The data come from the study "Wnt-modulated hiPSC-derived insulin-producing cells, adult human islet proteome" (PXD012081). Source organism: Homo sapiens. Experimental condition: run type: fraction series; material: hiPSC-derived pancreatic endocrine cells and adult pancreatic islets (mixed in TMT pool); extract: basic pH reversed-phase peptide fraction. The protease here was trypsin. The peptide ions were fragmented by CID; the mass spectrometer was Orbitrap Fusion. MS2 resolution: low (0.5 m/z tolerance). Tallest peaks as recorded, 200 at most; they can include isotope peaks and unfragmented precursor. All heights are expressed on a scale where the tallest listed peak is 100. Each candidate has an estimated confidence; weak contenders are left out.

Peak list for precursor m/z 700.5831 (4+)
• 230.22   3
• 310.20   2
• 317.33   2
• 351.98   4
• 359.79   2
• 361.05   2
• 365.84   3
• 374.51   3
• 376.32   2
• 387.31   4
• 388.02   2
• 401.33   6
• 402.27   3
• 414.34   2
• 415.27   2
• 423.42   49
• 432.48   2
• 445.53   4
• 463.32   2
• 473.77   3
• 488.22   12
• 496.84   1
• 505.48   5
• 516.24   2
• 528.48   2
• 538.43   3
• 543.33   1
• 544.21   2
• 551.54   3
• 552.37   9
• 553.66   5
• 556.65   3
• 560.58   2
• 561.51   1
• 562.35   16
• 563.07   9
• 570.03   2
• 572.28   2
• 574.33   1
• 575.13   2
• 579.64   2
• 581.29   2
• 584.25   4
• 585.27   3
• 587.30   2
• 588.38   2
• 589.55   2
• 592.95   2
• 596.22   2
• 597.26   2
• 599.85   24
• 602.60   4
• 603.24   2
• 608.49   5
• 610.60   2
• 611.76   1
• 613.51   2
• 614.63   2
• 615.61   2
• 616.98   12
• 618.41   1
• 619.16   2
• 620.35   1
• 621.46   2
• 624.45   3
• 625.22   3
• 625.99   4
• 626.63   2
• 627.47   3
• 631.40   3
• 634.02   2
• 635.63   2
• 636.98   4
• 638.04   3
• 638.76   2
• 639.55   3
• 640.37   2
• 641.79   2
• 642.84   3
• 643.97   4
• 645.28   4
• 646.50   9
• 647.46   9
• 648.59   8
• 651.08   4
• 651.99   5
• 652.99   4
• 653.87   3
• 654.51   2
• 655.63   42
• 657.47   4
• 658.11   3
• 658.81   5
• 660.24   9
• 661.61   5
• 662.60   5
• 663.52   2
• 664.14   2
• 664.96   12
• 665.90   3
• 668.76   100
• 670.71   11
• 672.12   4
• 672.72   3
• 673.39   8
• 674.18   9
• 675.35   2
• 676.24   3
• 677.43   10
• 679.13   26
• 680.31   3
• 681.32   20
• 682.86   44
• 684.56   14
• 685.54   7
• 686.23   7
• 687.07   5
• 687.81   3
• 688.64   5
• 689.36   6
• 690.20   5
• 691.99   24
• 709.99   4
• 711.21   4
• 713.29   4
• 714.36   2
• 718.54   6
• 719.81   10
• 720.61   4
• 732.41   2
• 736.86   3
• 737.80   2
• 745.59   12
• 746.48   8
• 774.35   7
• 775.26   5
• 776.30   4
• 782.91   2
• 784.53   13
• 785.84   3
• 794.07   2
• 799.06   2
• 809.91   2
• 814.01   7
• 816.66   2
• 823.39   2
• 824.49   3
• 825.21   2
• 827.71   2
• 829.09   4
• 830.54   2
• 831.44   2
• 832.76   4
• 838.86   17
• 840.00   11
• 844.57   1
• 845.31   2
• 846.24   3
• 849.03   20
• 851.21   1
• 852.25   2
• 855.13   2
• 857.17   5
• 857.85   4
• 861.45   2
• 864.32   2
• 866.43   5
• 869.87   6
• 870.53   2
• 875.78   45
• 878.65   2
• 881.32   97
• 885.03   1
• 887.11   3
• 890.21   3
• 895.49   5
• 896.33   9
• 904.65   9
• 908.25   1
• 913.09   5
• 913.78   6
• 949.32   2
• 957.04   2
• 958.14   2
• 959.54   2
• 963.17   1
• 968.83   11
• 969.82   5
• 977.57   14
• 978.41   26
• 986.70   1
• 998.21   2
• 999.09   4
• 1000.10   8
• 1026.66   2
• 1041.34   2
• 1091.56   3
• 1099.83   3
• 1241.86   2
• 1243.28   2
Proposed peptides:
#1 [TMT6plex]-SQREDEEEEEGENYQK[TMT6plex]GER: 99%
PTMs: a TMT 6/10/11-plex tag on the N-terminus and a TMT 6/10/11-plex tag on K16 | Chemical formula: C108[13C]8H181N31[15N]2O47 | Calculated mass: 2798.2997 Da | Error: +1.3 ppm | Matched intensity: 27% | Bonds covered: 11 of 18 | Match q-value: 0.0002 | From protein: Secretogranin-1 (CHGB, P05060) | Residues: 160-178 | Protein's organism: Homo sapiens | Residues the ladder does not order: S1-D5, G11-E12, K16-E18
Ions assigned:
423.42 → b5++
488.22 → b6++
552.37 → b7++
562.35 → y7++
616.98 → b8++
646.50 → y9-H2O++ or y14-H2O+++
655.63 → y9++
681.32 → b9++
718.54 → y4
719.81 → y10++
784.53 → y11++
838.86 → b12++
849.03 → y12++
875.78 → b18+++
896.33 → b13++
904.65 → y13-H2O++
977.57 → b14++
978.41 → y14++